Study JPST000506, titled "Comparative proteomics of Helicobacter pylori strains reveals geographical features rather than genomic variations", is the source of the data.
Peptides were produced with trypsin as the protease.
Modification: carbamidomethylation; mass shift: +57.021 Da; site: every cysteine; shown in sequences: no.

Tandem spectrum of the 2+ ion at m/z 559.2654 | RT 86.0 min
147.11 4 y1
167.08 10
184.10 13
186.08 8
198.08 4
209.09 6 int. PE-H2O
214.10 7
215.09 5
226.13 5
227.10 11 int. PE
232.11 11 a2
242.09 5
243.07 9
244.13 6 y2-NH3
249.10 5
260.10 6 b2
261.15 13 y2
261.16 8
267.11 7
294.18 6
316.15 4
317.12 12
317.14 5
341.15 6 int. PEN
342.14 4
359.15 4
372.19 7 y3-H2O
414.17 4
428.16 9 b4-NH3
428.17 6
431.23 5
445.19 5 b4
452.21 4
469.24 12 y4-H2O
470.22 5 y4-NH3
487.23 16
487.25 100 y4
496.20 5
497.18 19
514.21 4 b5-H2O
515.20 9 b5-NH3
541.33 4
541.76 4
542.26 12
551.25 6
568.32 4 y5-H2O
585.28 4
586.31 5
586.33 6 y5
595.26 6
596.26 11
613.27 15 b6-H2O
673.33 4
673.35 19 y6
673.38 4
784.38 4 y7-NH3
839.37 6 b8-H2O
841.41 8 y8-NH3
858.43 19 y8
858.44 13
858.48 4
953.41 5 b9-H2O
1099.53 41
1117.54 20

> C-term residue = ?
K, that is, lysine.

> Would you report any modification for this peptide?
No modifications to list.

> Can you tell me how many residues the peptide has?
It has 10 residues.

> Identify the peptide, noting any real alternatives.
QMGQSVPENK, very high

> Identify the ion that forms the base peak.
The ion y4 accounts for m/z 487.25: the last 4 residues (PENK), charge 1+.

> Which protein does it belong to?
Chaperone protein HtpG (htpG, A0AAE7P6Z3, Helicobacter pylori), residues 551 to 560.

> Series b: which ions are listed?
b2 and b4.